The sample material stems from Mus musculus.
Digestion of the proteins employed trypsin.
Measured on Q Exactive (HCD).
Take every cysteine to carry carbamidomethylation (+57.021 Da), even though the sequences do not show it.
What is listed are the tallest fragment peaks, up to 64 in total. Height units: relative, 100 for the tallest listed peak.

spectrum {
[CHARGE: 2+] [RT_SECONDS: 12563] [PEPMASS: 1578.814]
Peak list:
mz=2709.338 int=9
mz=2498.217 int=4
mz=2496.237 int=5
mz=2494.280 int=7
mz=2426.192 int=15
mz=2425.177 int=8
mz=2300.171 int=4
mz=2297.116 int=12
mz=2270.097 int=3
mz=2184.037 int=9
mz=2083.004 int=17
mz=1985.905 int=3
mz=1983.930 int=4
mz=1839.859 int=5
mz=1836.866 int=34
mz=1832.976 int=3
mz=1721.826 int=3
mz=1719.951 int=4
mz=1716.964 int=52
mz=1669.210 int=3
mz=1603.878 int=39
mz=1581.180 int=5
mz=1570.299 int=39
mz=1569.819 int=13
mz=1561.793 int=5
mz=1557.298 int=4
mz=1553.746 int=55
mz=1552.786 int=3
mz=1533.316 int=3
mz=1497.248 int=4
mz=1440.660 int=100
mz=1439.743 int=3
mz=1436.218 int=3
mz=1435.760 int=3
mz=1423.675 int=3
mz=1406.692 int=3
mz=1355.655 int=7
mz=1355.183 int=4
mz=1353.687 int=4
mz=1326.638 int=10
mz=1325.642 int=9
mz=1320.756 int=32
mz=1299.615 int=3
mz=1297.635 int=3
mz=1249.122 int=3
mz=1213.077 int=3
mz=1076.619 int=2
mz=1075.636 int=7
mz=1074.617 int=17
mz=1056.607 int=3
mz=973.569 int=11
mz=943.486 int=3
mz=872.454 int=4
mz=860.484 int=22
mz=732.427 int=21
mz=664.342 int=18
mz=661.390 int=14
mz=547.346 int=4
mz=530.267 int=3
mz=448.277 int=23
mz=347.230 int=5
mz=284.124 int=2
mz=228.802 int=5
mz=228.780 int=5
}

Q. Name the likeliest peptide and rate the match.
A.
1) SSIYGRPGACYIDIPADFVTLQANVTSIK (prob. 0.99)

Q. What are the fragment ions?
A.
int(PAD) 284.12
y3 347.23
y4 448.28
y5 547.35
y6 661.39
b6 664.34
y7 732.43
y8 860.48
y9 973.57
y10-H2O 1056.61
y10 1074.62
a12 1297.64
y12 1320.76
b12 1325.64
b12 iso1 1326.64
y25 2+ 1353.69
b25 2+ 1355.18
b13 1440.66
b28-NH3 2+ 1497.25
b14 1553.75
parent-H2O 2+ 1569.82
parent-NH3 2+ 1570.30
y15 1603.88
y16 1716.96
b16 1721.83
b17 1836.87
b18 1983.93
b19 2083.00
b20 2184.04
b21 2297.12
b22 2425.18
b22 iso1 2426.19
b23 2496.24
b25 2709.34

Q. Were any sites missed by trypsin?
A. The peptide contains none.